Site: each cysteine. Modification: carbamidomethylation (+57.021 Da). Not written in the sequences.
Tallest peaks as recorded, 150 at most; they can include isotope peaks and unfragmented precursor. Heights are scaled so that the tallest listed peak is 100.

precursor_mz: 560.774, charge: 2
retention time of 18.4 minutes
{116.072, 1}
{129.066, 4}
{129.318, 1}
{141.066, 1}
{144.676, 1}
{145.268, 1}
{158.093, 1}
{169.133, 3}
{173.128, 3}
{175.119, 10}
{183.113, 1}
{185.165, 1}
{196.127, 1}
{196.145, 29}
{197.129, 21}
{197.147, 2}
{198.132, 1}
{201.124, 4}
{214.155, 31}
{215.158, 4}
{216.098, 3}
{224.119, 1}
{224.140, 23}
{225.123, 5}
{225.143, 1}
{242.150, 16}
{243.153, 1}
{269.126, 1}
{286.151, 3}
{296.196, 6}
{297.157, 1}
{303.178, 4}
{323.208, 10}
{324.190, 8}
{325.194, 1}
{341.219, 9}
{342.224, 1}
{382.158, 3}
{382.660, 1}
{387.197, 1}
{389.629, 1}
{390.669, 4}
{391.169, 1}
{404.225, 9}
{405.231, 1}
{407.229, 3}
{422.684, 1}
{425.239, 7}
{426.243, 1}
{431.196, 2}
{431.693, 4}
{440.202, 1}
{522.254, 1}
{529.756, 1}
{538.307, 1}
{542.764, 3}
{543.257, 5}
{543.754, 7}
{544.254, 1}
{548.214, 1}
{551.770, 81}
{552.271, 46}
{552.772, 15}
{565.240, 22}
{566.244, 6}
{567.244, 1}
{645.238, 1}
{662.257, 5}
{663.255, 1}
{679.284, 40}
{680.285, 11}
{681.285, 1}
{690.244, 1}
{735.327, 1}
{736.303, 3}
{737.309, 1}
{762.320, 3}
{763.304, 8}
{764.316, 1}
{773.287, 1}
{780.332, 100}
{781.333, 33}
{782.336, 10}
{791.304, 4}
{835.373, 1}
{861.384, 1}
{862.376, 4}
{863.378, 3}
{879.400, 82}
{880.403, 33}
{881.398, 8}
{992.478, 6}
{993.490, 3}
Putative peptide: QLVTN(deam)CTQR
Estimated confidence: 90%
Close rivals: QLVTNCTQ(deam)R [5%]
Localization is not certain.
Calculated mass: 1119.5343 Da; Protein's organism: Homo sapiens; Neutral mass: 1119.533 Da; Order taken from the database: N5-C6
Fragment matches under the best match:
y6 780.332
y7 879.400
precursor-H2O²⁺ 551.770
precursor-H2O²⁺ M+1 552.271
y5 679.284
y6 M+1 781.333
y7 M+1 880.403
a2 214.155
b2-H2O 224.140
b2 242.150
precursor-H2O²⁺ M+2 552.772
y5 M+1 680.285
y6 M+2 782.336
y1 175.119
b3-H2O 323.208
y3 404.225
b3 341.219
y7 M+2 881.398
b3-NH3 324.190
y6-NH3 763.304
b4-NH3 425.239
y8 992.478
y5-NH3 662.257
b2-NH3 225.123
y2 303.178
a2 M+1 215.158
y7-NH3²⁺ 431.693
y7-NH3 862.376
y6²⁺ 390.669
internal VT 201.124
y8 M+1 993.490
y6-NH3²⁺ 382.158
y7-NH3 M+1 863.378
y6-H2O 762.320
internal VT-CO 173.128
y2-NH3 286.151
y7-H2O²⁺ 431.196
b2-H2O M+1 225.143
b2 M+1 243.153
y7-H2O 861.384
b3-NH3 M+1 325.194
y5 M+2 681.285
y7²⁺ 440.202
y3-NH3 387.197
b4-NH3 M+1 426.243
y5-NH3 M+1 663.255
y6²⁺ M+1 391.169
internal VT-H2O 183.113
b3 M+1 342.224
y6-NH3²⁺ M+1 382.660
y3 M+1 405.231
y1-NH3 158.093

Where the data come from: Biological source: Homo sapiens. Proteolytic enzyme: trypsin. The fragments were produced by HCD.